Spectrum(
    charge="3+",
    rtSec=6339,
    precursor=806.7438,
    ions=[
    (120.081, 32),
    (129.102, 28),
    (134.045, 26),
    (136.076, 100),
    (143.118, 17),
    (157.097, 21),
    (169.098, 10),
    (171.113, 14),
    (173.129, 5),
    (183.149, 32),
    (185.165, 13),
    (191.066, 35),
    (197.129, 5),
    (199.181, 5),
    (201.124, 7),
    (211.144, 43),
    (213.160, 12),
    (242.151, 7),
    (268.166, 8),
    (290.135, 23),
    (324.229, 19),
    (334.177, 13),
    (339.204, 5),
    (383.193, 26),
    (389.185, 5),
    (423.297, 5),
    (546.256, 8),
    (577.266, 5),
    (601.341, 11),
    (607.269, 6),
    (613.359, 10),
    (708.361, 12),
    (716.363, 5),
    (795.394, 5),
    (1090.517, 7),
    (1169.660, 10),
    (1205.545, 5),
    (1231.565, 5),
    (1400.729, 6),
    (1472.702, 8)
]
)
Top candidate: GIYPAVDPLDSTSTM[+15.9949]LQPLIVGD
Probability correct: 0.90
Other contenders: none in contention
Precursor mass error: +2.5 ppm; Intensity explained: 79%; Bonds covered: 8 of 22; Peptide ends: one end was not made by the enzyme
Peak annotations:
ion	m/z
internal-VG-CO	129.102
y1	134.045
imm Y	136.076
a2	143.118
internal-VG	157.097
internal-PA	169.098
b2	171.113
internal-PL-CO	183.149
internal-IV-CO	185.165
y2	191.066
internal-PL	211.144
internal-IV	213.160
internal-LQ	242.151
internal-PAV	268.166
y3	290.135
internal-PLI	324.229
b3	334.177
internal-LQP	339.204
internal-PAVD	383.193
internal-M[+15.9949]LQ	389.185
internal-PLIV	423.297
b6	601.341
y6	613.359
b7	716.363

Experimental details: Recorded for this sample: organism: Undaria pinnatifida; medium: Provasoli enriched seawater; extract: acid-extracted histones, in-gel trypsin digest; method: Orbitrap Astral, data-dependent acquisition. Protease for the digest: trypsin. Spectra were acquired by HCD fragmentation.